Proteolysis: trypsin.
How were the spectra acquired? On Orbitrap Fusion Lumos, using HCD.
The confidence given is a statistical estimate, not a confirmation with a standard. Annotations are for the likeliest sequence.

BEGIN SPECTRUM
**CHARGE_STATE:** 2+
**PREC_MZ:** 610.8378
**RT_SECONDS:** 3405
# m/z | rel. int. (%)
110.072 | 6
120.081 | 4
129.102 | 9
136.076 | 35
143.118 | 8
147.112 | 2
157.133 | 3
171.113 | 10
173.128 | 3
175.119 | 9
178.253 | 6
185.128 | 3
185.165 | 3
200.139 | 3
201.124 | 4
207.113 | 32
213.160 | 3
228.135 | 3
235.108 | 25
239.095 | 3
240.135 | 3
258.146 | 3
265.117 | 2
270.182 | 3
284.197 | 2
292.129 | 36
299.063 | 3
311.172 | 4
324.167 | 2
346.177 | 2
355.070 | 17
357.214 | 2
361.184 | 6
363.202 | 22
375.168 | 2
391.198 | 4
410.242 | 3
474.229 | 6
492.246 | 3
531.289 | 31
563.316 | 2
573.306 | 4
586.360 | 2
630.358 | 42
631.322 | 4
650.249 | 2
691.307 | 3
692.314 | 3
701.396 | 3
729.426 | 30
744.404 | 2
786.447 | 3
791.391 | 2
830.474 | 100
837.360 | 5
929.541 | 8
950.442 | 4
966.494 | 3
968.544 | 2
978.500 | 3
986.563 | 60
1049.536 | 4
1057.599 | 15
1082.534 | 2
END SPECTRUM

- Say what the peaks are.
  175.119	y1
361.184	y3
531.289	y5
630.358	y6
729.426	y7
830.474	y8
929.541	y9
986.563	y10
1057.599	y11
235.108	b2
292.129	b3
391.198	b4
492.246	b5
968.544	y10-18
573.306	b6-18
207.113	a2
363.202	a4
143.118	internal GL-28
171.113	internal GL
173.128	internal VT-28
201.124	internal VT
228.135	internal AGV
240.135	internal GVT-18
258.146	internal GVT
270.182	internal VGL
357.214	internal GVTV
136.076	Imm-Y

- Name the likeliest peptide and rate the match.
  1. YAGVTVVGLGER: secure, 99%

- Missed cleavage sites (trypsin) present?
  No.